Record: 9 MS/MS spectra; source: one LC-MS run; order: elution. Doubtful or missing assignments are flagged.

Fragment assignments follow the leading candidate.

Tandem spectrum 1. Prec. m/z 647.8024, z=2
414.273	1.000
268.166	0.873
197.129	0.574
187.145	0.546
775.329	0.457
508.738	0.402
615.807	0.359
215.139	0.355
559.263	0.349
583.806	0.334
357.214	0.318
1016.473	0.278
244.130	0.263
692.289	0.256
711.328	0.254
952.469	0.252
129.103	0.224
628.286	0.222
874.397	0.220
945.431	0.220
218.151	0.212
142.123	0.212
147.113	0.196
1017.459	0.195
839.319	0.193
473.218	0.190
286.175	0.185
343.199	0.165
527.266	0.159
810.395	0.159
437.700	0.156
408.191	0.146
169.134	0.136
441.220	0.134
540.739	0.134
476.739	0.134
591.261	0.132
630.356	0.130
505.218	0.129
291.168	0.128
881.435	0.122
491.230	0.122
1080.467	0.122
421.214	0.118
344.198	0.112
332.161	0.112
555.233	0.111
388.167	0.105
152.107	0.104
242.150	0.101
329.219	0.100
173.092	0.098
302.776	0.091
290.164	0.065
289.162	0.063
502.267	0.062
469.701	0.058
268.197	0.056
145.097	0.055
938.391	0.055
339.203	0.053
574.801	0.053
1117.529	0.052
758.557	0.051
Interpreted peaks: 268.166 (b3-H2O); 197.129 (b2-H2O); 187.145 (a2); 775.329 (y7-CH4SO); 508.738 (y10-CH4SO²⁺); 615.807 (p-CH4SO²⁺); 215.139 (b2); 559.263 (y11-CH4SO²⁺); 357.214 (b4); 1016.473 (y10-CH4SO); 244.130 (internal-TAA); 692.289 (y6); 129.103 (y1-H2O); 874.397 (y8-CH4SO); 945.431 (y9-CH4SO); 147.113 (y1); 1017.459 (b10); 839.319 (y7); 473.218 (y9-CH4SO²⁺); 286.175 (b3); 343.199 (internal-TAAV); 437.700 (y8-CH4SO²⁺); 540.739 (y10²⁺); 591.261 (y11²⁺); 505.218 (y9²⁺); 1080.467 (y10); 555.233 (y5); 242.150 (internal-AAV); 329.219 (a4); 469.701 (y8²⁺); 938.391 (y8); 339.203 (b4-H2O)
Suggested sequence: ITAAVM[Oxidation]HM[Dioxidation]GGMK
How sure: 0.70
Runners-up: ITAAVM[Oxidation]HMGGM[Dioxidation]K, 0.15

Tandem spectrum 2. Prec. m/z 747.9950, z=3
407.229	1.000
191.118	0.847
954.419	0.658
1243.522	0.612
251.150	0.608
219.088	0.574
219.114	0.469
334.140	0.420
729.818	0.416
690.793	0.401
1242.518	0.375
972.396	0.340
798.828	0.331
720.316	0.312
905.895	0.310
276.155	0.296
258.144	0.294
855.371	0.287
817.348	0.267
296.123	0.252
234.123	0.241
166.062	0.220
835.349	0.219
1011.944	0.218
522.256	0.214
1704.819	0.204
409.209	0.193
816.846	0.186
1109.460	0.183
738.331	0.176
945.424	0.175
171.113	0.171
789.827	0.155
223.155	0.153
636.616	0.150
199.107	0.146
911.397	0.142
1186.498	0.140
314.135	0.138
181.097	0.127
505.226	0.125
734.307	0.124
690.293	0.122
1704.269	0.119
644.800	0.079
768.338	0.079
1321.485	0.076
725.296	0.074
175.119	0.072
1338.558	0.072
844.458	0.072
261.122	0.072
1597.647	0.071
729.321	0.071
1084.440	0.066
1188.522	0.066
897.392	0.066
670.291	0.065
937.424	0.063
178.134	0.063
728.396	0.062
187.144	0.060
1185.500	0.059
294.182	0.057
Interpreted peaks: 191.118 (a2); 954.419 (y16²⁺); 219.114 (b2); 334.140 (b3); 972.396 (y8); 798.828 (y13²⁺); 720.316 (y6); 905.895 (y15²⁺); 276.155 (y2); 258.144 (y2-H2O); 855.371 (y14²⁺); 296.123 (internal-DPT-H2O); 835.349 (y7); 1011.944 (y17²⁺); 1109.460 (y9); 945.424 (y16-H2O²⁺); 171.113 (internal-PT-CO); 789.827 (y13-H2O²⁺); 636.616 (y16³⁺); 199.107 (internal-PT); 314.135 (internal-DPT); 181.097 (internal-PT-H2O); 505.226 (y4); 734.307 (y12²⁺); 725.296 (y12-H2O²⁺); 1338.558 (y11)
Suggested sequence: FADPTIEETQHHDSQNDEK isolated at M+1
How sure: 0.99
PTMs: none; Molecular formula: C93H137N27O38; Monoisotopic mass: 2239.9618 Da; Residues whose order the peaks leave open: F1-A2, T9-Q10, S14-Q15, N16-D17, E18-K19

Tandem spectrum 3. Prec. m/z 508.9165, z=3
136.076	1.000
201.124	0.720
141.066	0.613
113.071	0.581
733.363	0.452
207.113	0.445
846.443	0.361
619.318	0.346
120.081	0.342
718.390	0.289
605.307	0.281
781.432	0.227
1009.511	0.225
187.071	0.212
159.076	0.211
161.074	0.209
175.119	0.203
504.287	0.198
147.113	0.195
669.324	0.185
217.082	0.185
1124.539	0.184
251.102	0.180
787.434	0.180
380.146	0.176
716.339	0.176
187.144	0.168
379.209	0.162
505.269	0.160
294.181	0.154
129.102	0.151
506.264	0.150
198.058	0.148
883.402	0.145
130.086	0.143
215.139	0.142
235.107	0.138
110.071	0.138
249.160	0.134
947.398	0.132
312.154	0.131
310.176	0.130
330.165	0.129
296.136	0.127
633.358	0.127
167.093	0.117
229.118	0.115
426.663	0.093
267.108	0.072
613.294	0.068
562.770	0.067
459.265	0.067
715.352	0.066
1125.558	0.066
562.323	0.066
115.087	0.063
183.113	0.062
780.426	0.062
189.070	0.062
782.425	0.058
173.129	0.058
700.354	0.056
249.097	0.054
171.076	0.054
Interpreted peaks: 136.076 (immonium Y); 733.363 (y5); 846.443 (y6); 605.307 (y4); 1009.511 (y7); 187.071 (b2); 159.076 (a2); 147.113 (y1); 1124.539 (y8); 380.146 (internal-TDY); 716.339 (y5-NH3); 129.102 (y1-H2O); 506.264 (internal-YIQT); 130.086 (y1-NH3); 110.071 (immonium H); 312.154 (internal-DLT-H2O); 310.176 (y2); 330.165 (internal-DLT); 613.294 (y9²⁺); 562.770 (y8²⁺); 715.352 (y5-H2O)
Suggested sequence: ADLTDYIQTH[Carbamidomethyl]YK
How sure: 0.75

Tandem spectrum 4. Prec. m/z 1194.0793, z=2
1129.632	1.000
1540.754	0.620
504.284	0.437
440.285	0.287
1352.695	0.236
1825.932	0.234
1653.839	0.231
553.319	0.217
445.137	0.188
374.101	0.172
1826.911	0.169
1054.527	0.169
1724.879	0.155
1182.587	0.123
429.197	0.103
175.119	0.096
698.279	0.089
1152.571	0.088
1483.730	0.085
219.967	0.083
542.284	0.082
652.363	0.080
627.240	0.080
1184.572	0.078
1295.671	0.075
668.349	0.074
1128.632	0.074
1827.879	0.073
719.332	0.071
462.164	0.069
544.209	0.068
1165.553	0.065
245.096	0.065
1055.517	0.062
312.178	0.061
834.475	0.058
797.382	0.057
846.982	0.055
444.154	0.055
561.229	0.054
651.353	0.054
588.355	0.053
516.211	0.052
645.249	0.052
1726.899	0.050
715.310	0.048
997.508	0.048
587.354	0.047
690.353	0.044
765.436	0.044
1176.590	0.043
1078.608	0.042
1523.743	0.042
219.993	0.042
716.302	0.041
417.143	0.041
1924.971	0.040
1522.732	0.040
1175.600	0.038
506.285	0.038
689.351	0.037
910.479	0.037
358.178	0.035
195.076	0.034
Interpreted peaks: 1540.754 (y14); 1352.695 (y12); 1825.932 (y17); 1653.839 (y15); 553.319 (y4); 445.137 (b4-NH3); 374.101 (b3-NH3); 1054.527 (y9); 1724.879 (y16); 1182.587 (y10); 175.119 (y1); 1483.730 (y13); 1184.572 (p-H2O²⁺); 1295.671 (y11); 668.349 (y5); 462.164 (b4); 544.209 (b5-NH3); 1165.553 (y10-NH3); 312.178 (y2); 797.382 (y6); 444.154 (b4-H2O); 561.229 (b5); 645.249 (b6-NH3); 715.310 (b7-H2O); 997.508 (y8); 1523.743 (y14-NH3); 716.302 (b7-NH3); 1924.971 (y18); 1522.732 (y14-H2O); 910.479 (y7)
Suggested sequence: QM[Oxidation]DAVTAIGMGLQGSLEDQLHR isolated at M+1
How sure: 0.99
PTMs: oxidation on M2; Molecular formula: C98H164N30O35S2; Monoisotopic mass: 2385.1417 Da; Residues whose order the peaks leave open: Q1-A4, Q19-L20

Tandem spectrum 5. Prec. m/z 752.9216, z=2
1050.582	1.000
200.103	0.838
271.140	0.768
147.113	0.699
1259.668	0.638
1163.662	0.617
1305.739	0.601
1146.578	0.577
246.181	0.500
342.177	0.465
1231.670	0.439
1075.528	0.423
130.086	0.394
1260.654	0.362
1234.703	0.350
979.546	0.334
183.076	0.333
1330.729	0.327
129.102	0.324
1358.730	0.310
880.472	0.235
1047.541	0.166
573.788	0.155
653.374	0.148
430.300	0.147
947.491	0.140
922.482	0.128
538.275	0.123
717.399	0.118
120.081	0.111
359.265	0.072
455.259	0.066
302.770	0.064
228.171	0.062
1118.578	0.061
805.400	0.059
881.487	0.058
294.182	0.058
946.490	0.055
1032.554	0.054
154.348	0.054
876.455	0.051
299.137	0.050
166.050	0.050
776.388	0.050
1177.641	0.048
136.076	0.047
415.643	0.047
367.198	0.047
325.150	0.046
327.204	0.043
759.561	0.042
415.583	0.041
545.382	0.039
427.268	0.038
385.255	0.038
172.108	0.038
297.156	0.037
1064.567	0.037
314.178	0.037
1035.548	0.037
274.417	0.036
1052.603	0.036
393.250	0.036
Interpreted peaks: 1050.582 (y10); 200.103 (b2); 271.140 (b3); 147.113 (y1); 1259.668 (b13); 1163.662 (y11); 1305.739 (y13); 1146.578 (b12); 246.181 (y2); 342.177 (b4); 1231.670 (a13); 1075.528 (b11); 130.086 (y1-NH3); 1234.703 (y12); 979.546 (y9); 183.076 (b2-NH3); 1330.729 (a14); 129.102 (y1-H2O); 1358.730 (b14); 880.472 (y8); 1047.541 (a11); 653.374 (y13²⁺); 430.300 (y4); 717.399 (y14²⁺); 359.265 (y3); 455.259 (b5); 228.171 (y2-H2O); 1118.578 (a12); 946.490 (b10); 776.388 (b8); 325.150 (b4-NH3); 327.204 (internal-AAIA); 427.268 (a5); 172.108 (a2)
Suggested sequence: AQAAIAVEVAEALVK plus a sodium ion in place of a proton (+21.982 Da), site not determined
How sure: 0.90

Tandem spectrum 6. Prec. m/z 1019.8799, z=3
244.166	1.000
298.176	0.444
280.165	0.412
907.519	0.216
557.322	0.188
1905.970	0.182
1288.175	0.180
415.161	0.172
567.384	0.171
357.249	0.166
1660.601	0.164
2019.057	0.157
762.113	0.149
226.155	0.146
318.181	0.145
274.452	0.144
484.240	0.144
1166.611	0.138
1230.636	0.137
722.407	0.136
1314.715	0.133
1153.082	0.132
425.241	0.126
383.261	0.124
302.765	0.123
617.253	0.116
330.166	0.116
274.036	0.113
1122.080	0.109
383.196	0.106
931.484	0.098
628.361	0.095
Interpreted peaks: 244.166 (y2); 298.176 (internal-PSL); 280.165 (internal-PSL-H2O); 907.519 (y8); 567.384 (y5); 357.249 (y3); 226.155 (y2-H2O); 484.240 (b5); 1230.636 (y21²⁺); 330.166 (internal-IES)
Suggested sequence: GEPSLIESLIIAEYLDDKYPENPLLPK isolated at M+1
How sure: 0.60

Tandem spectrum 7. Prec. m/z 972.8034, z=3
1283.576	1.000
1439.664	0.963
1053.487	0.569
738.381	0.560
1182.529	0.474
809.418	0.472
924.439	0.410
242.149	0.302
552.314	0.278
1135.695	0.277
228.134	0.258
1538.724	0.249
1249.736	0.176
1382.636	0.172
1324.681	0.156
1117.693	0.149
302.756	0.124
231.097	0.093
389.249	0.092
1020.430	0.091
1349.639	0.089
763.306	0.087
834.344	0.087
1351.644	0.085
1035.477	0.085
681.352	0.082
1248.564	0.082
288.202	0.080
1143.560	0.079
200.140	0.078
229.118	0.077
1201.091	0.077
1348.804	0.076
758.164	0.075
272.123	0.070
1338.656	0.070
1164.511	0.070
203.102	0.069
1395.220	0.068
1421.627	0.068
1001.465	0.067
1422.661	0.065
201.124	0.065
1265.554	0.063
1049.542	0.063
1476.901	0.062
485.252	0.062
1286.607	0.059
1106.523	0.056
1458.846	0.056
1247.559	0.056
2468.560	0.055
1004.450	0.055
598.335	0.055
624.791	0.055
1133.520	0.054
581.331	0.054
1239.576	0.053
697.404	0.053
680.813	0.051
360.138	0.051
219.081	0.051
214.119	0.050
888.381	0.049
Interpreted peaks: 1283.576 (y11); 1439.664 (y13); 1053.487 (y9); 738.381 (y6); 1182.529 (y10); 809.418 (y7); 924.439 (y8); 242.149 (internal-GIA); 552.314 (y4); 228.134 (internal-LN); 1538.724 (y14); 1382.636 (y12); 231.097 (internal-TE); 389.249 (y3); 1035.477 (y9-H2O); 681.352 (y5); 288.202 (y2); 200.140 (internal-LN-CO); 1164.511 (y10-H2O); 203.102 (internal-TE-CO); 1422.661 (y13-NH3); 201.124 (internal-VT); 1265.554 (y11-H2O); 485.252 (internal-AWLN); 360.138 (internal-TEE); 219.081 (b2)
Suggested sequence: MSM[Oxidation]QDGIAWLNLVGVTEEDAGEYTLR isolated at M+2
How sure: 0.60
Runners-up: MSMQDGIAW[Oxidation]LNLVGVTEEDAGEYTLR isolated at M+2, 0.20

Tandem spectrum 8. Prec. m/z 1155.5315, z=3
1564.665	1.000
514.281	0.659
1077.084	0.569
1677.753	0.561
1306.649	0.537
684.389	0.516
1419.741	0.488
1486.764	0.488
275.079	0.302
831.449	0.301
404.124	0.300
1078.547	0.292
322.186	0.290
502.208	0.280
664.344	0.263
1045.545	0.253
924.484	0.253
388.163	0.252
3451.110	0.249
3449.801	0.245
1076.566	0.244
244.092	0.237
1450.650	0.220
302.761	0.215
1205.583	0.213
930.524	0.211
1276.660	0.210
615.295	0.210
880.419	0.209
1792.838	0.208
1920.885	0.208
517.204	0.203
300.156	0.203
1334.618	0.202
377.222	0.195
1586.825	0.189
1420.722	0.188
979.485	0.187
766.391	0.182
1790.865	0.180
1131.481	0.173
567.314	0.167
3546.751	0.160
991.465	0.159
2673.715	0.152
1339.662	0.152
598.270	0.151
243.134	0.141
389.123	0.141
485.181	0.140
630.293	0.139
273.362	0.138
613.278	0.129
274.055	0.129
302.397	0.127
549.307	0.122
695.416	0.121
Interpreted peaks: 1564.665 (y13); 514.281 (y4); 1677.753 (y14); 684.389 (y6); 831.449 (y7); 404.124 (internal-C[Carbamidomethyl]DQ); 502.208 (b4); 1045.545 (y9); 388.163 (b3); 1205.583 (y10); 930.524 (y8); 615.295 (b5); 517.204 (internal-IC[Carbamidomethyl]DQ); 300.156 (internal-LEG); 1334.618 (y11); 377.222 (y3); 1790.865 (y15); 1131.481 (b9); 598.270 (b5-NH3); 389.123 (internal-NC[Carbamidomethyl]N); 485.181 (b4-NH3)
Suggested sequence: INC[Carbamidomethyl]NIC[Carbamidomethyl]DQILEGLELIDDEC[Carbamidomethyl]DVFGIHMVK isolated at M+2
How sure: 0.80
Runners-up: INC[Carbamidomethyl]NIC[Carbamidomethyl]DQ[Deamidated]ILEGLELIDDEC[Carbamidomethyl]DVFGIHMVK isolated at M+1, 0.10

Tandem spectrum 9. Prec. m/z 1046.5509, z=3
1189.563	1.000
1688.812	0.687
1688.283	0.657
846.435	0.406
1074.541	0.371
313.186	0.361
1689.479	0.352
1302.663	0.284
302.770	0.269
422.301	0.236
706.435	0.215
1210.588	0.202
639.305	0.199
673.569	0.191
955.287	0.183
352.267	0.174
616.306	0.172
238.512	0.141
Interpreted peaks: 1189.563 (y10); 846.435 (y7); 1074.541 (y9); 313.186 (b3); 1302.663 (y11)
Suggested sequence: LAQIGDIVQMLHNSSLLIDDIEDNSILR isolated at M+2
How sure: 0.50
Runners-up: LAQIGDIVQMLHN[Deamidated]SSLLIDDIEDNSILR isolated at M+1, 0.10

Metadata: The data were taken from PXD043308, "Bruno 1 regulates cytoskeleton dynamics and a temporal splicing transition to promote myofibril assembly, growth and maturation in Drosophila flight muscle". The sample is from Drosophila melanogaster. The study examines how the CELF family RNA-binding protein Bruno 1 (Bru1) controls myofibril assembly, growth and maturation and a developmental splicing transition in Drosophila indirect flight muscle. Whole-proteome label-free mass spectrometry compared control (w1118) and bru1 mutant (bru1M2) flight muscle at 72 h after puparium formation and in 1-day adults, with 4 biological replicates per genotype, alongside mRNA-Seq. Conditions of this sample: material: flight muscle. Peptides were produced with trypsin as the protease. Acquired on Q Exactive HF with HCD.